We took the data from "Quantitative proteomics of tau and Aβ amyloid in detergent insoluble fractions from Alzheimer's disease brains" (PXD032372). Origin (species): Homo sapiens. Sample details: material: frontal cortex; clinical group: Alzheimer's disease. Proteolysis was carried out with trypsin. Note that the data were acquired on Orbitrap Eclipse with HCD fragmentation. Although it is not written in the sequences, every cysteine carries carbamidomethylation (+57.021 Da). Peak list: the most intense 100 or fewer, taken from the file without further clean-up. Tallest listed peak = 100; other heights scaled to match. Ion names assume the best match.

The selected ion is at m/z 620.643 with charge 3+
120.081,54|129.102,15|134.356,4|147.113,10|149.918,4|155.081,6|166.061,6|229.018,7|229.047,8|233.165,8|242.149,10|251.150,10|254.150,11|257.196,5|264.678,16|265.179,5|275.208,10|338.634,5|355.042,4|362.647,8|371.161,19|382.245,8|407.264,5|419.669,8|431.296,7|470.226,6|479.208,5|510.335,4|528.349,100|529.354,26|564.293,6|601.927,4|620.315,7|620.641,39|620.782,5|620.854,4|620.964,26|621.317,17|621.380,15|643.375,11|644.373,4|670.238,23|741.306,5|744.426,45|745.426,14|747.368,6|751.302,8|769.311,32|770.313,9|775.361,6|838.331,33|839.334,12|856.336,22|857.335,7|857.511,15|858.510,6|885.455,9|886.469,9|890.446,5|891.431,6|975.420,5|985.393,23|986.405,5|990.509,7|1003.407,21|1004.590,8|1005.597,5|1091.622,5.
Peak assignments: y5 (528.349), Imm-F (120.081), y7 (744.426), parent+++ (620.641), b8-H2O (838.331), b7 (769.311), y5 isotope (529.354), b9-H2O (985.393), b6 (670.238), b8 (856.336), b9 (1003.407), y5++ (264.678), y1-H2O (129.102), y8 (857.511), y7 isotope (745.426), b8-H2O isotope (839.334), PGV internal (254.150), y6 (643.375), y1 (147.113), y2 (275.208), b7 isotope (770.313), y9 (1004.590), b8-H2O++ (419.669), b7-H2O (751.302), PGVK internal (382.245), b8 isotope (857.335), y4 (431.296), y8 isotope (858.510), PG internal (155.081), y10 (1091.622), y2-H2O (257.196), y5++ isotope (265.179), a9 (975.420), b9-H2O isotope (986.405), y9 isotope (1005.597)
ID: SSEHDNVSFITDPGVKK 0.99
Calculated monoisotopic mass: 1858.9061 Da | Cleavages seen: 10 of 16 | Source protein: Heat shock 70 kDa protein 12A (HSPA12A, O43301) | Location: 604-620 | Species: Homo sapiens | Measured neutral mass: 1858.907 Da | Residues the ladder does not order: S1-N6, G14-V15